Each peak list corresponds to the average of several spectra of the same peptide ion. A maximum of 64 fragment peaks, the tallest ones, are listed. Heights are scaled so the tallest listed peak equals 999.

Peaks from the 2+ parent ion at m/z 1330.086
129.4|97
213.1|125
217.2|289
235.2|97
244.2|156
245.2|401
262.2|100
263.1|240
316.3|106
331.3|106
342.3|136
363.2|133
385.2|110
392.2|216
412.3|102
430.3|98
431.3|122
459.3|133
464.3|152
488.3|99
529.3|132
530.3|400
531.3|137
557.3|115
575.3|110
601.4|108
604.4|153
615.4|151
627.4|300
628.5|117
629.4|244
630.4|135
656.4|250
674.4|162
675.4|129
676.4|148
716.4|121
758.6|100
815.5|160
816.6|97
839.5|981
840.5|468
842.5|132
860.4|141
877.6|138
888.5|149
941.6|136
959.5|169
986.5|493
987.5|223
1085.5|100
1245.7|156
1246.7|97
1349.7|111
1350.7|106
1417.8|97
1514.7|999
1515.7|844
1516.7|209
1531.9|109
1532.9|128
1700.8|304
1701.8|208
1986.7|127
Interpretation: ADGSPFVGEVWPGDC[Carbamidomethyl]VFPDYTSEK
P(correct): 99%
Mods: carbamidomethylation on C15
Chemical formula: C120H167N27O40S
Share of listed intensity explained: 55%
Bond coverage: 15 of 23
Residues the ladder does not order: A1-G3, P5-F6, G8-E9, G13-D14, P18-D19, S22-K24
Ion assignments: {"y3": 363.2, "y4": 464.3, "y5": 627.4, "y7": 839.5, "y8": 986.5, "y9": 1085.5, "y10": 1245.7, "y12": 1417.8, "y13": 1514.7, "y14": 1700.8, "b3": 244.2, "b4": 331.3, "b6": 575.3, "b7": 674.4, "b9": 860.4, "b10": 959.5, "b6-18": 557.3, "b7-18": 656.4, "b9-18": 842.5, "b10-18": 941.6, "y5 isotope": 628.5, "y7 isotope": 840.5, "y8 isotope": 987.5, "y10 isotope": 1246.7, "y13 isotope": 1515.7, "y14 isotope": 1701.8}

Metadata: The specimen is from Zea mays. Ion dissociation was performed by HCD. Fragment m/z values are accurate only to about 0.5.